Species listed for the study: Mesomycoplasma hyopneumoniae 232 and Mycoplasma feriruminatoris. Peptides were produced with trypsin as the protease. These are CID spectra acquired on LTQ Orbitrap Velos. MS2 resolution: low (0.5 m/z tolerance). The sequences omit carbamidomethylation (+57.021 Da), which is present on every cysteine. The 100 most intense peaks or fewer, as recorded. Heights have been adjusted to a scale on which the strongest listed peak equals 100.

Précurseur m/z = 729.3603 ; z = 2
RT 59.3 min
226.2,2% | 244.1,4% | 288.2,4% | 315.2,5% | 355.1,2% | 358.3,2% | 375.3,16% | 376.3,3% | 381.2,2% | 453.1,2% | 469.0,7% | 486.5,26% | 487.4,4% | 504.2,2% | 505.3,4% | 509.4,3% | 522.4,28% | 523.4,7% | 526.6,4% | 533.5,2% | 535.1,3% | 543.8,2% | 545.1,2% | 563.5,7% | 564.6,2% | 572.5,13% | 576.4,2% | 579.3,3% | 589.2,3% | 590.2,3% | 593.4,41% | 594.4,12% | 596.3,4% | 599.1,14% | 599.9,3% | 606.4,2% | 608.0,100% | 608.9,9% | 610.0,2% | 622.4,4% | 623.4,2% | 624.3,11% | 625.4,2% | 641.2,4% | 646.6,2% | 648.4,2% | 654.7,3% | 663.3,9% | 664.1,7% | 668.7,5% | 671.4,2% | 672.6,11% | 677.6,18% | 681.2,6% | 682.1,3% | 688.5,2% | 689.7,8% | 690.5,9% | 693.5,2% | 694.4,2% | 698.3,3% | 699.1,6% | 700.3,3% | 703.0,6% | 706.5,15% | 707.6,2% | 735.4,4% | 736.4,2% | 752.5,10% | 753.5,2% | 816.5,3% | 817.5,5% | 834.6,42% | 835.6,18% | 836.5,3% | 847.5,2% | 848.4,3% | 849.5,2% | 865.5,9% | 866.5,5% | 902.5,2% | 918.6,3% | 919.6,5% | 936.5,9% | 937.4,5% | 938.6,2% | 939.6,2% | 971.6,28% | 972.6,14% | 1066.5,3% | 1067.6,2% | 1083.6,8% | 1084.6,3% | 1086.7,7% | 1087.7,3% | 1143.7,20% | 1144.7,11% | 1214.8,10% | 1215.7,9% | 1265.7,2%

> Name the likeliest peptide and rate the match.
#1 NEAGDHQLAFSLR | near certain

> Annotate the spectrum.
226.2,b2-H2O
244.1,b2
288.2,y2
315.2,b3
355.1,b4-NH3
375.3,y3
376.3,y3+i
486.5,y8²⁺
522.4,y4
523.4,y4+i
572.5,y10²⁺
593.4,y5
594.4,y5+i
596.3,a6
599.1,y11-H2O²⁺
606.4,b6-H2O
608.0,y11²⁺
624.3,b6
625.4,b6+i
672.6,y12²⁺
706.5,y6
707.6,y6+i
735.4,b7-NH3
736.4,b7-NH3+i
752.5,b7
753.5,b7+i
816.5,y7-H2O
817.5,y7-NH3
834.6,y7
835.6,y7+i
847.5,b8-H2O
848.4,b8-NH3
849.5,b8-NH3+i
865.5,b8
866.5,b8+i
936.5,b9
937.4,b9+i
971.6,y8
972.6,y8+i
1066.5,b10-NH3
1067.6,b10-NH3+i
1083.6,b10
1084.6,b10+i
1086.7,y9
1087.7,y9+i
1143.7,y10
1144.7,y10+i
1214.8,y11
1215.7,y11+i
1265.7,b12-H2O

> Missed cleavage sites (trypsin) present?
The peptide contains none.